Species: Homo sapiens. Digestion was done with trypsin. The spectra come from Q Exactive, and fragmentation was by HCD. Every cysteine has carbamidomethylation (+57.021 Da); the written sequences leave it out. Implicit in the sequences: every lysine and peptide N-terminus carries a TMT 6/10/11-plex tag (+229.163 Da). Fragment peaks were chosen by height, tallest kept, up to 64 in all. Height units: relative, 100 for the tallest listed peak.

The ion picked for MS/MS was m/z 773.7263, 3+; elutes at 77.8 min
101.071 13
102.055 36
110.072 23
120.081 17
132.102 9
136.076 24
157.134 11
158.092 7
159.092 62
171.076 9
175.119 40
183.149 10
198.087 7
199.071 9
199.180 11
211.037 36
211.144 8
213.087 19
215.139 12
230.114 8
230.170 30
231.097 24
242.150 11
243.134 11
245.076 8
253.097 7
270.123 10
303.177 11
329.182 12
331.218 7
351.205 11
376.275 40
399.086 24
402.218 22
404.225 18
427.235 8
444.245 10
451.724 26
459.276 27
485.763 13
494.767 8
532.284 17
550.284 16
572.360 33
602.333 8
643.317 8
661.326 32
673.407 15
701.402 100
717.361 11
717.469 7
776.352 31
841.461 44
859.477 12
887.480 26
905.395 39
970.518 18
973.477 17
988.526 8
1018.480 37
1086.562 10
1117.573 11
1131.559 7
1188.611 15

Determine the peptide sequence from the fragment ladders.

The precursor ion (m/z 773.7263, charge 3+) has a neutral mass of 2318.157 Da.

y series, reading in from the C-terminus, initial value water plus a proton (19.018):
y1 175.119: +156.101 = R
y2 303.177: +128.058 = Q
y3 404.225: +101.048 = T
y4 532.284: +128.059 = Q
y5 661.326: +129.042 = E
y6 776.352: +115.026 = D
y7 905.395: +129.043 = E
y8 1018.480: +113.085 = L/I
y9 1131.559: +113.079 = L/I
MH+ exceeds the last y ion by 1187.61, corresponding to a gap of unknown composition

Beginning at a proton (1.007), read the b ions from the N-terminus:
b1 331.218: +330.211 = T with the terminal +229.16
b2 459.276: +128.058 = Q
b3 572.360: +113.084 = L/I
b4 701.402: +129.042 = E
b5 887.480: +186.078 = W
b6 988.526: +101.046 = T
b7 1117.573: +129.047 = E
b8 1188.611: +71.038 = A

Match: TQLEWTEAILEDEQTQR, calculated mass 2318.159 Da. The masses do not tell L from I, so that choice is not read from the ladders.

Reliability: 99%
Marked peaks:
175.119 y1
303.177 y2
404.225 y3
532.284 y4
661.326 y5
776.352 y6
905.395 y7
1018.480 y8
1131.559 y9
331.218 b1
459.276 b2
572.360 b3
701.402 b4
887.480 b5
988.526 b6
1117.573 b7
1188.611 b8
158.092 y1-17
643.317 y5-18
970.518 b6-18
673.407 a4
213.087 internal-TE-18
215.139 internal-LE-28
230.114 internal-QT
231.097 internal-TE
242.150 internal-QL
243.134 internal-LE
245.076 internal-ED
101.071 Q immonium
102.055 E immonium
159.092 W immonium
230.170 cleaved tag